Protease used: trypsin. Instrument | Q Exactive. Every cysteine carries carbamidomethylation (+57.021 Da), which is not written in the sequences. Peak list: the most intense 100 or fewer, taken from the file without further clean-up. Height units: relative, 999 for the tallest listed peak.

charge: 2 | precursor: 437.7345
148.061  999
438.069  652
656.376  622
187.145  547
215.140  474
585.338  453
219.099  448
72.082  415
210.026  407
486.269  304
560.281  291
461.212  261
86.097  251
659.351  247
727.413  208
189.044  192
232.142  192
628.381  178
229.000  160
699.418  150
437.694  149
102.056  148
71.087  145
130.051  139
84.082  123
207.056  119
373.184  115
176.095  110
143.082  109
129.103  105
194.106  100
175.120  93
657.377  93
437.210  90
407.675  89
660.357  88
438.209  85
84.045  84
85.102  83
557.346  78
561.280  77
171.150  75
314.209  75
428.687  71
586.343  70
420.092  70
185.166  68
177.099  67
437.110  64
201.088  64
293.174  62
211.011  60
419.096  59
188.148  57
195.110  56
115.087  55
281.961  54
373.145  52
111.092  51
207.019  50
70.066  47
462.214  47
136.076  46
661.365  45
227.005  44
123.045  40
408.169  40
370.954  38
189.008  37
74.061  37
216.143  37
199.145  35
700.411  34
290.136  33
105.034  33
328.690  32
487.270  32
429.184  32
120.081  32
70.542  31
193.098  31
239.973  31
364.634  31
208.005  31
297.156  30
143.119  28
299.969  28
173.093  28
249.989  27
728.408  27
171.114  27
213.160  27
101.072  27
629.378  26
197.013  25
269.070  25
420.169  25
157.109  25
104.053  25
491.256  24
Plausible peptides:
- RTDLVAAE, 99%
Precursor error: -1.3 ppm
Share of listed intensity explained: 41%
Neutral mass: 873.454 Da
Matched peaks:
m/z 148.061: y1
m/z 656.376: b6
m/z 585.338: b5
m/z 219.099: y2
m/z 72.082: V immonium
m/z 486.269: b4
m/z 86.097: L/I immonium
m/z 727.413: b7
m/z 628.381: a6
m/z 699.418: a7
m/z 102.056: E immonium
m/z 130.051: y1-18
m/z 373.184: b3
m/z 657.377: b6 isotope
m/z 84.045: E-18 immonium
m/z 557.346: a5
m/z 586.343: b5 isotope
m/z 201.088: y2-18
m/z 293.174: b5(2+)
m/z 74.061: T immonium
m/z 290.136: y3
m/z 328.690: b6(2+)
m/z 487.270: b4 isotope
Looks chimeric with: TLVVGGDGR/2 at m/z 437.24, with y1 175.120, b2 215.140, y2 232.142, b3 314.209, y5 461.212, y6 560.281, y7 659.351